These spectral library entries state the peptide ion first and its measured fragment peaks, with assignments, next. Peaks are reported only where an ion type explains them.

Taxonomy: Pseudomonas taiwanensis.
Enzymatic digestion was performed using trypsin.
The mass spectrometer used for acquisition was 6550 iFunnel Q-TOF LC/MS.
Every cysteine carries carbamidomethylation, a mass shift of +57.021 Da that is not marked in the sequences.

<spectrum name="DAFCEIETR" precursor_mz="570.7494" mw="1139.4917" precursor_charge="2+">
<x>86.096 88.039 120.080 159.076 175.119 276.165 403.160 405.209 477.719 518.293 647.334 807.365</x>
<h>226 450 999 821 934 308 182 458 461 211 725 655</h>
<annotation>"immonium L/I" "a1" "immonium F" "a2" "y1" "y2" "int. CEI" "y3" "y7²⁺" "y4" "y5" "y6"</annotation>
</spectrum>
Certainty: 0.99

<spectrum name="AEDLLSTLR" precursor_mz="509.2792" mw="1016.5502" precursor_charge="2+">
<x>74.059 86.096 102.054 173.092 175.120 316.115 401.202 429.196 476.283 542.280 589.366 702.446 817.476</x>
<h>90 999 169 679 101 441 128 113 470 104 337 107 312</h>
<annotation>"immonium T" "immonium L/I" "immonium E" "a2" "y1" "b3" "a4" "b4" "y4" "b5" "y5" "y6" "y7"</annotation>
</spectrum>
Certainty: 0.99

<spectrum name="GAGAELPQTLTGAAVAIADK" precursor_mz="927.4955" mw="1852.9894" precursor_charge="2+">
<x>70.064 129.066 147.111 186.087 229.128 257.123 258.106 262.138 327.165 333.175 368.153 386.164 471.253 481.242 499.251 517.297 678.381 678.884 734.915 815.459 916.507 938.494 1029.589 1355.753</x>
<h>103 198 105 109 98 253 101 105 158 414 130 593 537 332 999 228 260 311 127 207 235 118 117 929</h>
<annotation>"immonium P" "b2" "y1" "b3" "a4" "b4" "int. GAE" "y2" "int. PQT" "y3" "b5-H2O" "b5" "a6" "b6-H2O" "b6" "y5" "y14²⁺" "y14²⁺ M+1" "y15²⁺" "y9" "y10" "b10" "y11" "y14"</annotation>
</spectrum>
Certainty: 0.99

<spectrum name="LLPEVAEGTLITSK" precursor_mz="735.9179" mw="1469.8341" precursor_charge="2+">
<x>70.065 72.081 86.096 87.098 101.107 216.132 234.145 326.170 335.190 397.205 448.277 552.337 622.843 719.436 848.473 919.512 1018.580 1244.674 1245.683</x>
<h>185 37 204 28 40 28 36 163 122 26 29 36 999 65 56 124 63 58 61</h>
<annotation>"immonium P" "immonium V" "immonium L/I" "immonium L/I M+1" "immonium K" "y2-H2O" "y2" "int. PEV" "y3" "int. PEVA" "y4" "b5" "y12²⁺" "y7" "y8" "y9" "y10" "y12" "y12 M+1"</annotation>
</spectrum>
Certainty: 0.99

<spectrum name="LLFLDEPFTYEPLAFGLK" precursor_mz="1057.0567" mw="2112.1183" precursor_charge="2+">
<x>70.065 86.095 120.080 199.180 227.174 233.165 245.075 261.161 317.217 358.161 374.244 376.184 464.280 489.270 505.228 535.321 584.339 602.356 691.867 703.398 731.399 745.460 874.500 875.511 943.982 944.482 1037.567 1138.612 1382.737</x>
<h>114 303 360 339 707 229 258 145 448 185 880 233 159 117 290 173 138 435 235 250 611 457 264 290 283 377 227 115 999</h>
<annotation>"immonium P" "immonium L/I" "immonium F" "a2" "b2" "int. LF-CO" "int. DE" "int. LF" "y3" "int. LDE" "b3" "int. FLD" "y4" "int. LFLD" "int. FLDE" "y5" "b5-H2O" "b5" "y12²⁺" "a6" "b6" "y7" "y8" "y8 M+1" "y16²⁺" "y16²⁺ M+1" "y9" "y10" "y12"</annotation>
</spectrum>
Certainty: 0.99